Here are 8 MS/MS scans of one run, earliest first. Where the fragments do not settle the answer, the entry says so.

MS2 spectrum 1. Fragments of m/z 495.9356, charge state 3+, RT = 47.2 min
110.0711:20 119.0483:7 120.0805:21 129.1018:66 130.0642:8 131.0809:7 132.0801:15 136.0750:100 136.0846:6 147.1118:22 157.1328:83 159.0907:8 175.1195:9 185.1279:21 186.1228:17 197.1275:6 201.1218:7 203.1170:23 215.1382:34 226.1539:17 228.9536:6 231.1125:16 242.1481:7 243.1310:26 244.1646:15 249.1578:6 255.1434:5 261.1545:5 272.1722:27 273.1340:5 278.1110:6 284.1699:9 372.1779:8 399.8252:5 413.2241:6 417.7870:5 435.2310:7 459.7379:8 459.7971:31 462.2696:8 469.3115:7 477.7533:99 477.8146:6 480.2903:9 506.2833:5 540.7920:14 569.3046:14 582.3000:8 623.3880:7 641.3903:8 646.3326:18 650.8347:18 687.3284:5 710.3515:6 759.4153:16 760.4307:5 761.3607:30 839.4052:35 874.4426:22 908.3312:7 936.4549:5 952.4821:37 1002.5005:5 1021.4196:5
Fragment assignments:
175.1195  y1 +R
272.1722  y2 +P
435.2310  y3 +Y
582.3000  y4 +F
710.3515  y5 +Q
839.4052  y6 +E
952.4821  y7 +L
540.7920  y8++ +K
569.3046  y9++ +G
650.8347  y10++ +Y
185.1279  b2 +AL
255.1434  y2-NH3
157.1328  a2
462.2696  internal LYGK
120.0805  imm F
136.0750  imm Y
Candidates, best first:
#1 ALYGKLEQFYPR via the M+1 peak	99%

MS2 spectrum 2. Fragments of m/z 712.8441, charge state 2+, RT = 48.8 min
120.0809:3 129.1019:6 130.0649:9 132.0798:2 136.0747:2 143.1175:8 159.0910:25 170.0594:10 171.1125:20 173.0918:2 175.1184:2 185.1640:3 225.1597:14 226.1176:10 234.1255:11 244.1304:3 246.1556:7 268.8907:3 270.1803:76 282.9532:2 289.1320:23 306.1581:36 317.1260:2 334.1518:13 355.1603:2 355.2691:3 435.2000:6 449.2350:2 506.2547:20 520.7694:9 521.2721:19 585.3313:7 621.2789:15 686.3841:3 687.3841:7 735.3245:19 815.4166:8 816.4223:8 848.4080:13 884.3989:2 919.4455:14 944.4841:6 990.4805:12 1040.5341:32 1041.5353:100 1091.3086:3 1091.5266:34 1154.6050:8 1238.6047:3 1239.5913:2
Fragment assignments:
449.2350  y4
506.2547  y5 +G
621.2789  y6 +N[Deamidated]
735.3245  y7 +N
848.4080  y8 +L
990.4805  y10 +AA
1091.5266  y11 +T
1238.6047  y12 +F
334.1518  b2 +WF
435.2000  b3 +T
129.1019  y1-H2O
244.1304  y2-NH3
306.1581  a2
120.0809  imm F
159.0910  imm W
Candidates, best first:
#1 WFTAALNN[Deamidated]GSTNK	99%

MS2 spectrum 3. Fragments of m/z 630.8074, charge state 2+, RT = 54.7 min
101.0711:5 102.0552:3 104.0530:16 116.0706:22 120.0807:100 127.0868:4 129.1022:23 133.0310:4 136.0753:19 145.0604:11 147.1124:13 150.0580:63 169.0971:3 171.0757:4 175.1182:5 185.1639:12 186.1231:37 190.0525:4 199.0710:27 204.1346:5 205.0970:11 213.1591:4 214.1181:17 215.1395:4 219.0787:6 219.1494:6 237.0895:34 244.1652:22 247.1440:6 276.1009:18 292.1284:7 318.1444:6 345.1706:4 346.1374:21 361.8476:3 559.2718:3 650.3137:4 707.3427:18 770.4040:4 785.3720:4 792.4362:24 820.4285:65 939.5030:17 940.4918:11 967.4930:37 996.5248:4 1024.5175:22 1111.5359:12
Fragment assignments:
150.0580  y1 +M
237.0895  y2 +S
707.3427  b7
820.4285  b8 +L
967.4930  b9 +F
1024.5175  b10 +G
1111.5359  b11 +S
219.0787  y2-H2O
276.1009  y3-H2O
345.1706  b7-H2O++
792.4362  a8
939.5030  a9
996.5248  a10
145.0604  internal SG
205.0970  internal FG
292.1284  internal FGS
104.0530  imm M
120.0807  imm F
Candidates, best first:
#1 RFGTTSGLFGSM	99%

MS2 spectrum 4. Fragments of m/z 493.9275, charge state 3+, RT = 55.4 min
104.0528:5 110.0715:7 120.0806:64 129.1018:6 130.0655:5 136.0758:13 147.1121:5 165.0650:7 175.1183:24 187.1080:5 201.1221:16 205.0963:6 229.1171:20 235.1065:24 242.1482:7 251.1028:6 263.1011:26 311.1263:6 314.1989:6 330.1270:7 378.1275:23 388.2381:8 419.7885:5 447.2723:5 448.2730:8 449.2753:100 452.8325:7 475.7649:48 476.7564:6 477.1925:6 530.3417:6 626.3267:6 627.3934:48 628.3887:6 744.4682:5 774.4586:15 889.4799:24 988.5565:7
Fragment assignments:
175.1183  y1 +R
530.3417  y4 +INK
627.3934  y5 +P
314.1989  y5++
774.4586  y6 +F
889.4799  y7 +D
988.5565  y8 +V
229.1171  b2 +ID
201.1221  a2
330.1270  internal DVD
378.1275  internal DFD
477.1925  internal DFDV
120.0806  imm F
Candidates, best first:
#1 IDFDVDFPINKR via the M+1 peak	99%

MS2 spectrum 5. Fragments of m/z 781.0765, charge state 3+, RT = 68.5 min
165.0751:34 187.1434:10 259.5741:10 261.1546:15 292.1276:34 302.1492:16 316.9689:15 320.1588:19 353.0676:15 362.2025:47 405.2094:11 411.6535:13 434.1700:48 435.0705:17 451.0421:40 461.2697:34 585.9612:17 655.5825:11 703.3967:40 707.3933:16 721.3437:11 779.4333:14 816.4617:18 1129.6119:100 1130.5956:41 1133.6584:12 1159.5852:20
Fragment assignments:
261.1546  y2 +NK
362.2025  y3 +T
461.2697  y4 +V
703.3967  y6 +EL
1159.5852  y10
292.1276  b2 +YQ
405.2094  b3 +L
721.3437  b6 +SQT
Candidates, best first:
#1 YQLSQTLLAYDNNIELVTNK via the M+1 peak	90%

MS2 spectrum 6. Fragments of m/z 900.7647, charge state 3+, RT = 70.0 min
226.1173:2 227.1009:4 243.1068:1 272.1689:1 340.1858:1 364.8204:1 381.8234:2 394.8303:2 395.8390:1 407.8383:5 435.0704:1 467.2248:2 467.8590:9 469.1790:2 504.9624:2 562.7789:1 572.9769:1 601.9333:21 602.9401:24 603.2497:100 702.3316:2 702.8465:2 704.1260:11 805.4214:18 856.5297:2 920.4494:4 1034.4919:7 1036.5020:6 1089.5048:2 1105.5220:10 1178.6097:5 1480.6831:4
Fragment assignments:
467.2248  y3 +YER
805.4214  y6 +PQL
920.4494  y7 +D
1034.4919  y8 +N
1105.5220  y9 +A
1036.5020  b9
1480.6831  b12 +WEE
226.1173  b2-NH3
Candidates, best first:
#1 KNPFTYGIDWEEIANDPQLYER via the M+2 peak	90%

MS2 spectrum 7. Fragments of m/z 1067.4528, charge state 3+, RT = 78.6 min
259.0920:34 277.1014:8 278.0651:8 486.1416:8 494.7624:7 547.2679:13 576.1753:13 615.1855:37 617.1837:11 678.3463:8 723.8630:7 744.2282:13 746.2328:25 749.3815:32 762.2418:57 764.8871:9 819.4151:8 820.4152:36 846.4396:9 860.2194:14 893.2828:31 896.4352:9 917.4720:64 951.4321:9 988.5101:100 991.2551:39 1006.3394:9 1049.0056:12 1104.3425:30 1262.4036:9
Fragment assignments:
277.1014  y2 +EE
860.2194  y7
991.2551  y8 +M
1104.3425  y9 +L
1262.4036  y11 +SA
749.3815  b7
846.4396  b8 +P
917.4720  b9 +A
988.5101  b10 +A
494.7624  b10++
896.4352  b18++
1049.0056  b21++ +FSA
259.0920  y2-H2O
576.1753  y5-H3PO4
762.2418  y7-H3PO4
893.2828  y8-H3PO4
764.8871  b16-H2O++
678.3463  internal PPPKEE
Candidates, best first:
#1 APPPKEEPAAPTSTATNMFSALMGES[Phospho]DDEE	80%
#2 anything else	20%

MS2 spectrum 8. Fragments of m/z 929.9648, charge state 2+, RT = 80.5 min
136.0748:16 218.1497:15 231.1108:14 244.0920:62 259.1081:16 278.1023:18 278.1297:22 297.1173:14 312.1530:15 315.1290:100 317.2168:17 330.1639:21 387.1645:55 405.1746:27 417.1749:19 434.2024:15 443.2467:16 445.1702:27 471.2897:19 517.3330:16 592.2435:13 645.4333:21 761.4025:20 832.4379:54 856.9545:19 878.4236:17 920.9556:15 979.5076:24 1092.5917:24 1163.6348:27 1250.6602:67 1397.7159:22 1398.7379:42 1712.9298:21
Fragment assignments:
218.1497  y2 +AK
317.2168  y3 +V
517.3330  y5 +SL
761.4025  y7 +ED
832.4379  y8 +A
979.5076  y9 +F
1092.5917  y10 +L
1163.6348  y11 +A
1250.6602  y12 +S
1397.7159  y13 +F
244.0920  b2 +QD
315.1290  b3 +A
297.1173  b3-H2O
445.1702  b4-NH3
592.2435  b5-NH3
920.9556  parent-H2O++
Candidates, best first:
#1 QDAFFSALFAEDSLVAK	99%

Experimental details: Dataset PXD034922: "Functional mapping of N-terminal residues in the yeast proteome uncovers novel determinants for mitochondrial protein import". The sample was sourced from Saccharomyces cerevisiae. The study tests whether N-terminal acetyltransferases NatA, NatB and NatC bind translating ribosomes that make specific sets of proteins, especially mitochondrial precursors for NatC. Protein A-tagged catalytic subunits (Ard1p, Nat3p, Mak3p) were immunoprecipitated by selective translating ribosome affinity purification, with an untagged strain as control. Co-purified proteins were identified by label-free LC-MS/MS in two independent experiments. IgG affinity purification of protein A-tagged NAT subunits with ribosomes; overnight trypsin digestion; nanoLC C18 50 cm column, 98 min gradient; Q Exactive Plus, positive mode, Top20 data-dependent HCD. Conditions of this sample: strain: BY4741; material: cells; genotype: ARD1-protein A tagged; treatment: bait Ard1p (NatA); extract: IgG affinity purification of translating ribosomes (sel-TRAP). Digested with trypsin. Fragmented by HCD.